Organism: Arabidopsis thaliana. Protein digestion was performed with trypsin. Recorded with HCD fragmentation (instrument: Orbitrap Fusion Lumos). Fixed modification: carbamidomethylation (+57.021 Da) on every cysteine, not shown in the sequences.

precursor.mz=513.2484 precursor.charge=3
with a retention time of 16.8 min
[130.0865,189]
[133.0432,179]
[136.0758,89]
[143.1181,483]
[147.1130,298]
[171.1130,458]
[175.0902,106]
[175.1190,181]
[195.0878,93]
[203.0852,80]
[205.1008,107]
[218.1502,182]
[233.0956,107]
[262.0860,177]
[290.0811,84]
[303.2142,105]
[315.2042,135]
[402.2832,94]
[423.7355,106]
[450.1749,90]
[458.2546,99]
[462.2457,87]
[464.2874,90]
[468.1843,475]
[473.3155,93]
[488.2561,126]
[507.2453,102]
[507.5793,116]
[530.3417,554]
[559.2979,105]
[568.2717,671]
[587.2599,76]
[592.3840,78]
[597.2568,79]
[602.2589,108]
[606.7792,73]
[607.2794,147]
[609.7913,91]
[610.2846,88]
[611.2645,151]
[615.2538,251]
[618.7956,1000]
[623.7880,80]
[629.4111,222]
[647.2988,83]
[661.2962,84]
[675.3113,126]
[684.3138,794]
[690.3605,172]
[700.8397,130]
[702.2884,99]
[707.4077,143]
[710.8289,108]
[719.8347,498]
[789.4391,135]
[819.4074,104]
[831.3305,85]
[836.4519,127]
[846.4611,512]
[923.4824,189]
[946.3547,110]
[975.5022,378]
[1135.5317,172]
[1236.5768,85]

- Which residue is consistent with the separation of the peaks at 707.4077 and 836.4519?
  Here the gap is 129.0442, a match for glutamate (E) with its residue mass of 129.0426.

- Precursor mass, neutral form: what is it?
  In daltons, 1536.723, from (m/z − 1.00728) × 3.

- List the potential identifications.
  HGGSEFSEDKFVAK (prob. 0.99)

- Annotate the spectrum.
  130.0865 is y1-NH3+; 147.1130 is y1+; 195.0878 is b2+; 218.1502 is y2+; 450.1749 is b5-H2O+; 462.2457 is y8++; 464.2874 is y4+; 468.1843 is b5+; 507.2453 is precursor-H2O+++; 507.5793 is precursor-H2O+++ iso1; 587.2599 is a6+; 592.3840 is y5+; 602.2589 is b11-H2O++; 611.2645 is b11++; 615.2538 is b6+; 700.8397 is y13++; 702.2884 is b7+; 707.4077 is y6+; 831.3305 is b8+; 836.4519 is y7+; 923.4824 is y8+; 946.3547 is b9+
Looks chimeric with: VAMTCEGCVGAVKR (3+), giving 171.1130 is b2+; 175.1190 is y1+; 303.2142 is y2+; 402.2832 is y3+; 530.3417 is y5+; 629.4111 is y6+; 789.4391 is y7+; 846.4611 is y8+; 975.5022 is y9+; 1135.5317 is y10+; 1236.5768 is y11+